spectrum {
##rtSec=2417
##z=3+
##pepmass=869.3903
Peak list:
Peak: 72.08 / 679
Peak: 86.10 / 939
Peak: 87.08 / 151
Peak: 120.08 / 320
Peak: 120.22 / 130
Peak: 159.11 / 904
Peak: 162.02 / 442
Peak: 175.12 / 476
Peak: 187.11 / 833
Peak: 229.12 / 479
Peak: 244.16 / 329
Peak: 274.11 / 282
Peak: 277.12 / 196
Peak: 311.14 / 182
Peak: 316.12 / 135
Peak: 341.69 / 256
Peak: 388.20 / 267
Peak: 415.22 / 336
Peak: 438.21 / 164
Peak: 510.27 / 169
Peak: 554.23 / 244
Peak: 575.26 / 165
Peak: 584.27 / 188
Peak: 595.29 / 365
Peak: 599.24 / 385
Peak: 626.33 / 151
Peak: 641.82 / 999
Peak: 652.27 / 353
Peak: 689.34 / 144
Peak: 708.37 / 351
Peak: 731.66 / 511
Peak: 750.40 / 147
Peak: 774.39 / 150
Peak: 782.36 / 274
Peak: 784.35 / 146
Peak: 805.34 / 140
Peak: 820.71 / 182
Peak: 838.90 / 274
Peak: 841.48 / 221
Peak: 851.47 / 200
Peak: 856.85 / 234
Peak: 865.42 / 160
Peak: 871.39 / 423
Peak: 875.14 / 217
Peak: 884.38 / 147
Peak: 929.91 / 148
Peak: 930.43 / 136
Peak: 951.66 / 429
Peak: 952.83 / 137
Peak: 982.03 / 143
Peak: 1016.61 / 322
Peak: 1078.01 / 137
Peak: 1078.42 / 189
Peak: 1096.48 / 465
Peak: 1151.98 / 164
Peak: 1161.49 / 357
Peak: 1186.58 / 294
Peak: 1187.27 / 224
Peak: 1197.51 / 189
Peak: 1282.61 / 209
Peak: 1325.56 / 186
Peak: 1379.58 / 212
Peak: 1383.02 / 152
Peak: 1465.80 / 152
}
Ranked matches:
#1 SVVEWFYEFVPGAAFMLGFSER + a calcium ion in place of two protons (+37.947 Da) (site open) (prob. 40%)
Identified fragments:
- 595.29: y5
- 708.37: y6
- 1282.61: y12
- 641.82: y12(2+)
- 929.91: y16(2+)
- 1096.48: y18(2+)
- 187.11: b2
- 415.22: b4
- 1078.42: b8
- 1151.98: y19-18(2+)
- 159.11: a2
- 72.08: imm. V
- 86.10: imm. L/I
- 120.08: imm. F

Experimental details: Proteolysis: trypsin. The fragmentation method was CID.